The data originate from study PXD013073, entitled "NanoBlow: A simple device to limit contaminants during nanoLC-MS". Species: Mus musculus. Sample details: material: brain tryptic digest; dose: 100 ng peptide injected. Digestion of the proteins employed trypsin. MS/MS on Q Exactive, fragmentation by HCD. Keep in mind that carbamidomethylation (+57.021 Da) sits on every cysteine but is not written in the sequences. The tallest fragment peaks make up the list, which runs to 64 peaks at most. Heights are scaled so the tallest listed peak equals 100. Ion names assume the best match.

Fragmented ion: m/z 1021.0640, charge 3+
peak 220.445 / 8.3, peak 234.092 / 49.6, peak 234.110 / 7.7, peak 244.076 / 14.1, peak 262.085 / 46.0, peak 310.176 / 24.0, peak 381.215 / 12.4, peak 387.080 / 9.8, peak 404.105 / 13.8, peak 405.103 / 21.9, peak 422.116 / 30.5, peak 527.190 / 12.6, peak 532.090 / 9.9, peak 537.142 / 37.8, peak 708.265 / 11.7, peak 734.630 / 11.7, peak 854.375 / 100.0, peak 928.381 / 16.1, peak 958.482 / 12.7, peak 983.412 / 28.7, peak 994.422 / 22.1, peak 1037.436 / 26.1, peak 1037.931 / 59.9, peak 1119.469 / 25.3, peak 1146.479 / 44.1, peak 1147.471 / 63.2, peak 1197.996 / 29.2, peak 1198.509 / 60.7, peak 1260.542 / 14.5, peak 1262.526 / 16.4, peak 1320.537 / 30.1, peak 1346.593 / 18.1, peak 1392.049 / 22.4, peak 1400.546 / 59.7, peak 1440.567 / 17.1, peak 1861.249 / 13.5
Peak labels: 310.176 y2 +YK, 381.215 y3 +A, 854.375 y7, 983.412 y8 +E, 1146.479 y9 +Y, 1346.593 y11 +SI, 994.422 y17^2+, 1037.931 y18^2+ +S, 1119.469 y19^2+ +Y, 1198.509 y21^2+ +TG, 1320.537 y23^2+ +DE, 1400.546 y24^2+ +C, 262.085 b2 +CT, 422.116 b3 +C, 537.142 b4 +D, 1392.049 y24-17^2+, 244.076 b2-18, 404.105 b3-18, 234.092 a2, 708.265 internal PSCEAY
Assignment: CTCDETGYSGATCHN(+0.98)SIYEPSCEAYK (confidence 75%); alternatively CTCDETGYSGATCHNSIYEPSCEAYK at M+1 (confidence 15%)
Deamidation and a 13C precursor both add about 1 Da.
Protein match: Contactin-associated protein-like 2 (Cntnap2, Q9CPW0); Location: 578-603; Observed mass: 3060.170 Da